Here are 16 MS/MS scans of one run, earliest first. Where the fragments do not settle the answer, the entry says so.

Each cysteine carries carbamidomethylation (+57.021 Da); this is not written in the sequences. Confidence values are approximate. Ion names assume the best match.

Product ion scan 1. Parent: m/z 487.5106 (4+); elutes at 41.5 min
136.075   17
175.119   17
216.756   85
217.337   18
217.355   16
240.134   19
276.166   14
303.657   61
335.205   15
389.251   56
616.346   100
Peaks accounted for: y1 (175.119) | y2 (276.166) | y3 (389.251) | y10 2+ (616.346) | b2-H2O (240.134) | imm Y (136.075)
Hits:
1. EKIEDTPSRPEYILTR (90%)
Formula: C85H139N23O29 | Theoretical neutral mass: 1946.0109 Da | Cleavages seen: 4 of 15 | Order not fixed by the main ion series: E1-T6, P7-I13

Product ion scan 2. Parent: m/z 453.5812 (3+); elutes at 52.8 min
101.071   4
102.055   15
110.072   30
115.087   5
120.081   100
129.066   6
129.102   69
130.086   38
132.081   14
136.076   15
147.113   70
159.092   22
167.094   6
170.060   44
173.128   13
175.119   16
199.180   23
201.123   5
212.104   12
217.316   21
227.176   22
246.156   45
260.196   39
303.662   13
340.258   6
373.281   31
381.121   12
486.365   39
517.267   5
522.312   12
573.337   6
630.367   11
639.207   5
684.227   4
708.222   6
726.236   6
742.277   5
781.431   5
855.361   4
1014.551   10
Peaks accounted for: y1 (147.113) | y2 (260.196) | y3 (373.281) | y4 (486.365) | y1-H2O (129.102) | y1-NH3 (130.086) | b6-H2O (742.277) | b7-H2O (855.361) | internal LLL (340.258) | imm E (102.055) | imm H (110.072) | imm Y (136.076)
Hits:
1. NYHEESLLLIK (90%)
Formula: C62H99N15O19 | Theoretical neutral mass: 1357.7242 Da | Cleavages seen: 4 of 10 | Order not fixed by the main ion series: N1-L7

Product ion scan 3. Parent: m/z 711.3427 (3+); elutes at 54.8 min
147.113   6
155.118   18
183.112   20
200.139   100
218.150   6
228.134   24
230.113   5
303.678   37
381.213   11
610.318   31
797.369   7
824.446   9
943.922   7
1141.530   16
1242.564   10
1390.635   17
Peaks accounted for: y1 (147.113) | y2 (218.150) | y3 (381.213) | y5 (610.318) | y7 (824.446) | y10 (1141.530) | y11 (1242.564) | b2 (228.134) | a2 (200.139) | internal TQ (230.113)
Hits:
1. NIANSDKFTSDDTITQYAK (90%)
Formula: C91H142N24O35 | Theoretical neutral mass: 2131.0069 Da | Cleavages seen: 8 of 18 | Order not fixed by the main ion series: N1-I2, A3-F8, S10-D12, T13-I14, T15-Q16

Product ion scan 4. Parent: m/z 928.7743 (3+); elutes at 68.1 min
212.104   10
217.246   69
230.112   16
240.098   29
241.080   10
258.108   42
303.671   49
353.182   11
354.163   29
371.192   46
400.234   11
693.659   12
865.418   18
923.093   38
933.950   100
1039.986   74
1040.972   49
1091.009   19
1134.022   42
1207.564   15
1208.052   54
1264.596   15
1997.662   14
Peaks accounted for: y3 (400.234) | y14 2+ (865.418) | y15 2+ (933.950) | y17 2+ (1039.986) | y19 2+ (1134.022) | y20 2+ (1207.564) | b2 (258.108) | b3 (371.192) | b2-H2O (240.098) | b2-NH3 (241.080) | b3-H2O (353.182) | b3-NH3 (354.163) | a2 (230.112) | precursor-NH3 3+ (923.093)
Hits:
1. QEIFSTPDHQFEYSVSMTTRPQR (90%)
Formula: C121H182N34O40S | Theoretical neutral mass: 2783.2973 Da | Cleavages seen: 7 of 22 | Order not fixed by the main ion series: Q1-E2, S5-T6, P7-D8, Q10-R20, P21-R23

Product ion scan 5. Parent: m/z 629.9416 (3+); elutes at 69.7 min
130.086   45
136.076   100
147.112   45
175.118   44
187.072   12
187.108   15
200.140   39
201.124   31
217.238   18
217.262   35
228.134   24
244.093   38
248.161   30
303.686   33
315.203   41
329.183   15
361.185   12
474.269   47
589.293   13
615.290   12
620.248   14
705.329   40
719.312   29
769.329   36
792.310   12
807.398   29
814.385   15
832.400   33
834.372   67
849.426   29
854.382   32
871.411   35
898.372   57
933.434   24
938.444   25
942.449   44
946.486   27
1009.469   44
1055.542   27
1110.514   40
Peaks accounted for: y1 (175.118) | y6 (769.329) | y7 (898.372) | b7 (792.310) | y6-CH4SO (705.329) | y7-CH4SO (834.372)
Hits:
1. GM[Oxidation]ETELDVVEGM[Oxidation]QFDR (90%)
Formula: C77H122N20O31S2 | Theoretical neutral mass: 1886.8026 Da | Cleavages seen: 4 of 15 | Order not fixed by the main ion series: G1-D7, G11-D15

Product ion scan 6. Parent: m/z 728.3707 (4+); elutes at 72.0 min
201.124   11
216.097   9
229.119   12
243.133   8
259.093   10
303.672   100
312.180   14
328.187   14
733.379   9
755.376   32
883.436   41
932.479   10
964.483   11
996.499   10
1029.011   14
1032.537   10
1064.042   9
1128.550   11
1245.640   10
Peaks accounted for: y2 (312.180) | y6 (755.376) | y7 (883.436) | y16 2+ (964.483) | y19 2+ (1128.550) | y16-CH4SO 2+ (932.479) | internal VDL (328.187)
Hits:
1. VVVDLEEAQTERPTISM[Oxidation]IQSQVEHR (90%)
Formula: C122H204N36O44S | Theoretical neutral mass: 2909.4553 Da | Cleavages seen: 5 of 24 | Order not fixed by the main ion series: V1-E6, E7-Q9, T10-I18, S20-E23, H24-R25

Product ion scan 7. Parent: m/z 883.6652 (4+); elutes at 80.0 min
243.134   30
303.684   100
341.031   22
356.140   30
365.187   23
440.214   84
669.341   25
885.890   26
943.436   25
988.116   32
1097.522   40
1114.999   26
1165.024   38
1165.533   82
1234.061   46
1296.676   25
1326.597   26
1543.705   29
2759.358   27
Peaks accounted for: y11 2+ (669.341) | y15 2+ (885.890) | y20 2+ (1165.024) | b2 (243.134) | b5-H2O (440.214) | y20 2+ iso1 (1165.533)
Hits:
1. ELTGGIYFGQHTLTENSACDINEYSASEIRR (60%)
2. none of these (40%)

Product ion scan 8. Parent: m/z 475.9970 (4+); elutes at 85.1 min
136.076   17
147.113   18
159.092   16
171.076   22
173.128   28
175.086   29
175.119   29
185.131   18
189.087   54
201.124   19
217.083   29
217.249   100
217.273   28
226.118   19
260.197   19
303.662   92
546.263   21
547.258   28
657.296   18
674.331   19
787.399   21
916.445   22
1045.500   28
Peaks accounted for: y1 (147.113) | y4 (546.263) | y5 (674.331) | y6 (787.399) | y7 (916.445) | y8 (1045.500) | b2 (201.124) | y5-NH3 (657.296) | a2 (173.128)
Hits:
1. LSEVDKALEEIQHFDK (90%)
Formula: C84H133N21O29 | Theoretical neutral mass: 1899.9578 Da | Cleavages seen: 7 of 15 | Order not fixed by the main ion series: L1-S2, E3-L8, H13-D15

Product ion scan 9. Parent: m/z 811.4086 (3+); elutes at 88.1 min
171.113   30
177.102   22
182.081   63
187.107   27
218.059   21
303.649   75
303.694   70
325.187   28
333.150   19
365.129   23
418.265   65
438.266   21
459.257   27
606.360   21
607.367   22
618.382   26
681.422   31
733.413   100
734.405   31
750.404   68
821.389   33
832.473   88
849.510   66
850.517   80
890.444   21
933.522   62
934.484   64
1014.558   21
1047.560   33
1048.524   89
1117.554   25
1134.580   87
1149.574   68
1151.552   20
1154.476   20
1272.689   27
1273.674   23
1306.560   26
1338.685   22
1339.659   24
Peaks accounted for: y4 (418.265) | y6 (618.382) | y7 (733.413) | y8 (832.473) | y9 (933.522) | y10 (1047.560) | y11 (1134.580) | y13 (1338.685) | b8 (821.389) | b9 (934.484) | b11 (1151.552) | y11-NH3 (1117.554) | internal CGF (365.129)
Hits:
1. VKANM[Oxidation]GFGICGFSNTVDSLSAIK (90%)
Formula: C105H170N28O34S2 | Theoretical neutral mass: 2431.1876 Da | Cleavages seen: 11 of 22 | Order not fixed by the main ion series: V1-G8, S18-L19, S20-K23

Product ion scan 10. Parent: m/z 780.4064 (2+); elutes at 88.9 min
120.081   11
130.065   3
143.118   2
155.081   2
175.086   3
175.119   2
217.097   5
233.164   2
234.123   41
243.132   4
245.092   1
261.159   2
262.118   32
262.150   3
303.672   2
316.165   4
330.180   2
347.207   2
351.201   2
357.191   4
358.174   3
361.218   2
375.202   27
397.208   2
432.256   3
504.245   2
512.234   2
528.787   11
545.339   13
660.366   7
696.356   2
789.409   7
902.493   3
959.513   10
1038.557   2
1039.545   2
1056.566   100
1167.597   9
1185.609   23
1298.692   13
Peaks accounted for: y1 (175.119) | y2 (262.150) | y3 (361.218) | y4 (432.256) | y5 (545.339) | y6 (660.366) | y7 (789.409) | y8 (902.493) | y9 (959.513) | y10 (1056.566) | y10 2+ (528.787) | y11 (1185.609) | y12 (1298.692) | b2 (262.118) | b3 (375.202) | b4 (504.245) | y10-H2O (1038.557) | y10-NH3 (1039.545) | y11-H2O (1167.597) | b2-NH3 (245.092) | b3-H2O (357.191) | b3-NH3 (358.174) | a2 (234.123) | a3 (347.207) | internal PG (155.081) | internal FI-CO (233.164) | internal IE (243.132) | internal FI (261.159) | internal IEPG (397.208) | internal PGLED (512.234) | imm F (120.081)
Hits:
1. NFIEPGLEDLAVSR (99%)
Formula: C69H110N18O23 | Theoretical neutral mass: 1558.7991 Da | Cleavages seen: 12 of 13 | Order not fixed by the main ion series: N1-F2

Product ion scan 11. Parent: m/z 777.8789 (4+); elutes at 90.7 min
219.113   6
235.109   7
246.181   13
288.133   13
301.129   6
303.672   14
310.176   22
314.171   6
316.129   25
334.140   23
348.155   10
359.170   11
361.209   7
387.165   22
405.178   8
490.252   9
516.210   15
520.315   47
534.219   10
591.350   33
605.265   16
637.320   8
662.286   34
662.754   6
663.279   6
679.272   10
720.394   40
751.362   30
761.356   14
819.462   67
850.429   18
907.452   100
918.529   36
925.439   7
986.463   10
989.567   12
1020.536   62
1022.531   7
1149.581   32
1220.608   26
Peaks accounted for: y6 (605.265) | y7 (662.286) | y8 (761.356) | b2 (301.129) | b4-H2O 2+ (235.109) | b16-NH3 2+ (986.463)
Hits:
1. HYSVENFNLDIHDKEFIVFVGPSGCGK (60%)
2. none of these (40%)
Probably mixed in: EGFAELGVNFEDVK/2 at m/z 777.38, with y2 (246.181) | b3 (334.140) | y3 (361.209) | b4 (405.178) | y4 (490.252) | b5 (534.219) | y5 (637.320) | y6 (751.362) | y7 (850.429) | y8 (907.452) | y9 (1020.536) | y10 (1149.581) | y11 (1220.608)

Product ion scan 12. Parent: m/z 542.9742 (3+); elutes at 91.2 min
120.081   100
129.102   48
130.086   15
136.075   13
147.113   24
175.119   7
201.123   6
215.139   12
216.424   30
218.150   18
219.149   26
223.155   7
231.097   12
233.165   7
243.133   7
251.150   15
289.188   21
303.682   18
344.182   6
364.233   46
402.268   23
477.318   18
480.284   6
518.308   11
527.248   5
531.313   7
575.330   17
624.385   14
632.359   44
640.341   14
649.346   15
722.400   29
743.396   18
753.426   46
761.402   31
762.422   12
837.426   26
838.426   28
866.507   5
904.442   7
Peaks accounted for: y1 (147.113) | y2 (218.150) | y3 (289.188) | y4 (402.268) | y5 (531.313) | y6 (632.359) | y7 (761.402) | b3 (364.233) | b4 (477.318) | b5 (624.385) | b6 (753.426) | b7 (866.507) | y1-H2O (129.102) | y1-NH3 (130.086) | y2-NH3 (201.123) | y7-H2O (743.396) | internal EI-CO (215.139) | internal LH-CO (223.155) | internal ET (231.097) | internal EI (243.133) | internal LH (251.150) | internal IET (344.182) | imm F (120.081)
Hits:
1. LLHIFEIETELAAK (99%)
Formula: C76H123N17O22 | Theoretical neutral mass: 1625.9029 Da | Cleavages seen: 11 of 13 | Order not fixed by the main ion series: L1-H3

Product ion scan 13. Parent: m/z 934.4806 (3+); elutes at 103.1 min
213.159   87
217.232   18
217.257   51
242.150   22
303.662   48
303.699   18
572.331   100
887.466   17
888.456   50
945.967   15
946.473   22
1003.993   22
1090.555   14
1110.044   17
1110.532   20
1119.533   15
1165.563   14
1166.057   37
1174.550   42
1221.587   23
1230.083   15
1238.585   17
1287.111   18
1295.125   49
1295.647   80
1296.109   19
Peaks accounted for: y4 (572.331) | y7 (887.466) | y14 2+ (888.456) | y15 2+ (945.967) | y18 2+ (1110.044) | y19 2+ (1174.550) | y20 2+ (1238.585) | y21 2+ (1295.125) | b2 (213.159) | y19-H2O 2+ (1165.563) | y19-NH3 2+ (1166.057) | y20-NH3 2+ (1230.083) | internal LQ (242.150) | y15 2+ iso1 (946.473)
Hits:
1. IVLQENVDDLREQYAQSIDHIFR (90%)
Formula: C123H193N35O40 | Theoretical neutral mass: 2800.4144 Da | Cleavages seen: 8 of 22 | Order not fixed by the main ion series: I1-V2, N6-D8, L10-Q16, S17-D19, H20-R23

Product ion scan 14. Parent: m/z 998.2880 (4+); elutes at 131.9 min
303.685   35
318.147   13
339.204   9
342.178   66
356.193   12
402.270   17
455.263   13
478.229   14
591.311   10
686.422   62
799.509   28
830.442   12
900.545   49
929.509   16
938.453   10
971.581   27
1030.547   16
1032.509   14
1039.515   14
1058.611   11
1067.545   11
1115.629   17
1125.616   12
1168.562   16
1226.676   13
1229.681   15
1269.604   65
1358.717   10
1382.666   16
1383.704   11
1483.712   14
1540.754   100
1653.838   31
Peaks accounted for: y4 (402.270) | y7 (686.422) | y8 (799.509) | y9 (900.545) | y10 (971.581) | y11 (1058.611) | y12 (1115.629) | y13 (1229.681) | y14 (1358.717) | b9 (1067.545) | b3-H2O (318.147) | internal GNLA (356.193)
Hits:
1. FTSLLNDYLPVPDVKDYIVTPAVAENGSATLGNLALAK (55%)
2. FTSLLNDYLPVPNVKDYIVTPAVAENGSATLGNLALAK via the M+1 peak (35%)

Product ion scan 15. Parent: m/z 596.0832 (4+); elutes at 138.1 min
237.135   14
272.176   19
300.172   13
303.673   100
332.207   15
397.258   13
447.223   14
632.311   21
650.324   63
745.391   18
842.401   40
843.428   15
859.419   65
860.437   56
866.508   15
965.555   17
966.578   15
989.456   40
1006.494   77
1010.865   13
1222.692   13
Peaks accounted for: y3 (397.258) | y7 (866.508) | y10 (1222.692) | b2 (237.135) | b6 (650.324) | b3-H2O (332.207) | b6-H2O (632.311) | b8-NH3 (843.428)
Hits:
1. HVLGQDPLWLAWVQDLIHLK (90%)
Formula: C114H173N29O27 | Theoretical neutral mass: 2380.3056 Da | Cleavages seen: 5 of 19 | Order not fixed by the main ion series: H1-V2, L3-D6, P7-L10, A11-V13, Q14-I17, H18-K20

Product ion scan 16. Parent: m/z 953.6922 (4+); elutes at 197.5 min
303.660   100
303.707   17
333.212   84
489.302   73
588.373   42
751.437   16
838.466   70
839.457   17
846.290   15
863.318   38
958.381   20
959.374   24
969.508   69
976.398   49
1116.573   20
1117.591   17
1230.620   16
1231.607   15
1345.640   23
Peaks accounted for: y3 (333.212) | y5 (489.302) | y6 (588.373) | y7 (751.437) | y8 (838.466) | y9 (969.508) | y10 (1116.573) | y11 (1230.620) | y12 (1345.640) | b8 (863.318) | b9 (976.398) | b8-NH3 (846.290) | b9-H2O (958.381) | b9-NH3 (959.374)
Hits:
1. EAFDDNGNIINQGTVDFLETCLDNFMSYVGVVSK (90%)
Formula: C166H251N41O58S2 | Theoretical neutral mass: 3810.7393 Da | Cleavages seen: 11 of 33 | Order not fixed by the main ion series: E1-N8, I10-L22, G30-V31, V32-K34

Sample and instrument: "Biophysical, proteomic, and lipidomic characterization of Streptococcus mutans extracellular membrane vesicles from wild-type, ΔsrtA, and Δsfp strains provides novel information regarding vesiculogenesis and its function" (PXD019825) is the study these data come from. Sampled organism(s): Streptococcus mutans serotype C. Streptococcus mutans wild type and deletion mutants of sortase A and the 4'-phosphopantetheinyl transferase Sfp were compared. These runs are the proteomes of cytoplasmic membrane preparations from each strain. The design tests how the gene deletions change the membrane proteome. The digest was prepared with trypsin. Data acquired on Q Exactive HF.